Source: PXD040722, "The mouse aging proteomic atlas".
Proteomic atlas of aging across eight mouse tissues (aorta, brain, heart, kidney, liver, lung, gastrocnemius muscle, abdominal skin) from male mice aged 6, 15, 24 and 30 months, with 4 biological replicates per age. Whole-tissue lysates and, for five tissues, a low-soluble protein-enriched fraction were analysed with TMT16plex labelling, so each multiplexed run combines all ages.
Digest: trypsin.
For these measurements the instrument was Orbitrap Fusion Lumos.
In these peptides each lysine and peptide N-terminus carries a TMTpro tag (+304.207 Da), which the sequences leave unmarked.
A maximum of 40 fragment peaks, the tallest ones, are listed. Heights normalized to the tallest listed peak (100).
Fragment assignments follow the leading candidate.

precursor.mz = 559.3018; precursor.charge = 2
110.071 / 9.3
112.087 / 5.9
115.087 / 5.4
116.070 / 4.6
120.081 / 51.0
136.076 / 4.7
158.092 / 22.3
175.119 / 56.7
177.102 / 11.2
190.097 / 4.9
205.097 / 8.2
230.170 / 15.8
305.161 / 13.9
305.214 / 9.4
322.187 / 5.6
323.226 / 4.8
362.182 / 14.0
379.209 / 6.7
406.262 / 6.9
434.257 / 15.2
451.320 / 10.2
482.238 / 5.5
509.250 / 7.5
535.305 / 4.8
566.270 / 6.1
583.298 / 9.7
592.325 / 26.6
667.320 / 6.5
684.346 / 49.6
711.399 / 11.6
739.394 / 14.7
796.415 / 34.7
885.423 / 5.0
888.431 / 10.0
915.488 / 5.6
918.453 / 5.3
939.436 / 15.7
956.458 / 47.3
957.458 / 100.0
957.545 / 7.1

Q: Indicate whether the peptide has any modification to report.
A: No, nothing to report.

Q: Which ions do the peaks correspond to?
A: 175.119: y1+, 120.081: imm(F), 684.346: y6+, 796.415: b5+, 592.325: b3+, 158.092: y1-NH3+, 434.257: b1+, 739.394: b4+, 362.182: y3-NH3+, 305.161: y2-NH3+, 711.399: a4+, 177.102: internal GF-CO, 583.298: y5+, 305.214: tag ion, 205.097: internal GF, 509.250: y4-NH3+, 406.262: a1+, 379.209: y3+, 667.320: y6-NH3+, 566.270: y5-NH3+, 112.087: imm(R-NH3), 322.187: y2+, 535.305: b2+

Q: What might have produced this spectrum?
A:
- ETGFGFR: 99%

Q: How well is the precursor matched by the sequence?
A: Calculated m/z 559.3017 implies an error of +0.2 ppm.

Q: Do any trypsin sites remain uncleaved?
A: No missed cleavages.

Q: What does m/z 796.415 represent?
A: The signal at m/z 796.415 is annotated b5+: the first 5 residues (ETGFG), charge 1+.